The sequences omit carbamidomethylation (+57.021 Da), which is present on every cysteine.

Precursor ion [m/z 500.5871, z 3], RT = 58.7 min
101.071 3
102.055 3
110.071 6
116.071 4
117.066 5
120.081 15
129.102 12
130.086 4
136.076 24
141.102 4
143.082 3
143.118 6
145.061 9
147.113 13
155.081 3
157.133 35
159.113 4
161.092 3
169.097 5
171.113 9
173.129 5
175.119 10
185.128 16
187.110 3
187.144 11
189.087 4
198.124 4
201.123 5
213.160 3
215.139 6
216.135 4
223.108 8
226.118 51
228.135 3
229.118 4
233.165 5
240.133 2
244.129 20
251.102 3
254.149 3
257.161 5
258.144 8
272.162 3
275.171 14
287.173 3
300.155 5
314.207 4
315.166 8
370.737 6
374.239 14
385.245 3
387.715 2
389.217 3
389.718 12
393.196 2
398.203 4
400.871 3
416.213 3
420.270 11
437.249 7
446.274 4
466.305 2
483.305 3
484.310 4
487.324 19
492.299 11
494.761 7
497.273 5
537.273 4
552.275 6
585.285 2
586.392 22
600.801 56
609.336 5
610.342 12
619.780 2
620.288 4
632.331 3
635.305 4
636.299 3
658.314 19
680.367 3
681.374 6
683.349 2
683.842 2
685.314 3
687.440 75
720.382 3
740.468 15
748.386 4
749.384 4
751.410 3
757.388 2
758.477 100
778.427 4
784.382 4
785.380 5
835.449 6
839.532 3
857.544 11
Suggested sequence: ALDPDDVSAVEGRR [near certain]
Theoretical neutral mass: 1498.7376 Da
Precursor error: +1.3 ppm
Intensity explained: 19%
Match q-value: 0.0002
Source protein: Beta-lactamase family protein (RL1885, Q1MI31)
Residues: 523-536
Species: Rhizobium johnstonii
Measured neutral mass: 1498.739 Da
Annotated peaks:
  102.055 immonium E
  157.133 a2
  175.119 y1
  185.128 b2
  272.162 a3
  300.155 b3
  387.715 y7^2
  400.871 y11^3
  437.249 y8^2
  494.761 y9^2
  552.275 y10^2
  600.801 y11^2
  658.314 y12^2
  757.388 y7-NH3
Probably co-isolated: GSVATVLVQK (2+, m/z 501.30): b2 145.061, y1 147.113, b3 244.129, y2 275.171, b4 315.166, y3 374.239, b5 416.213, y4 487.324, y5 586.392, y6 687.440, y7 758.477, y8 857.544

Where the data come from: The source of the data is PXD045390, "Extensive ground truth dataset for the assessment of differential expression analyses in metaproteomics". Enzyme used for proteolysis: trypsin. Acquired on Orbitrap Exploris 480 with HCD.